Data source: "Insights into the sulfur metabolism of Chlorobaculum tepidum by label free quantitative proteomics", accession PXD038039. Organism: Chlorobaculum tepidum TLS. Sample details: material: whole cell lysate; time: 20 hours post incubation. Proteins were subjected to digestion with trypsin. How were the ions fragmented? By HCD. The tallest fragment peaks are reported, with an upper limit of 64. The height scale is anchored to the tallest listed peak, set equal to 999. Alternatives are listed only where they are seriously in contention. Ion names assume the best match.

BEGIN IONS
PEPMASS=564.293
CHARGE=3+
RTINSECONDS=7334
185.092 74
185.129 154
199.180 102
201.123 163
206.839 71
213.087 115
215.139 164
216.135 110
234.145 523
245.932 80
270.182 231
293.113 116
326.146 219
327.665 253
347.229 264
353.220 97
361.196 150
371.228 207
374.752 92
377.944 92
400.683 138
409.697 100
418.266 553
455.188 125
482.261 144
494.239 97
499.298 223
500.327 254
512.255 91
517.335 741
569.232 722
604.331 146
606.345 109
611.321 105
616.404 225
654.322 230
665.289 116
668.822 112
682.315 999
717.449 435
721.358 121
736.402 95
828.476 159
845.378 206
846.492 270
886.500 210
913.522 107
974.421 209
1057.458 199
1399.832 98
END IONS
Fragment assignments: 682.315 is b6, 517.335 is y5, 569.232 is b5, 418.266 is y4, 234.145 is y2, 717.449 is y7, 846.492 is y8, 347.229 is y3, 270.182 is internal VVA, 654.322 is a6, 616.404 is y6, 326.146 is b3, 974.421 is b8, 371.228 is internal TVVA, 845.378 is b7, 1057.458 is b9-H2O, 201.123 is y4-NH3(2+), 828.476 is y8-H2O, 185.129 is internal AI, 455.188 is b4, 293.113 is internal YE, 665.289 is b6-NH3, 216.135 is y2-H2O, 494.239 is internal HENL
Peptide: STHENLYETVVAISK
Estimated confidence: 99%
Molecular formula: C74H119N19O26; Calculated mass: 1689.8574 Da; Bond coverage: 11 of 14; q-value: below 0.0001; Taxon: Chlorobaculum tepidum; Measured neutral mass: 1689.857 Da; Order not fixed by the main ion series: S1-H3, S14-K15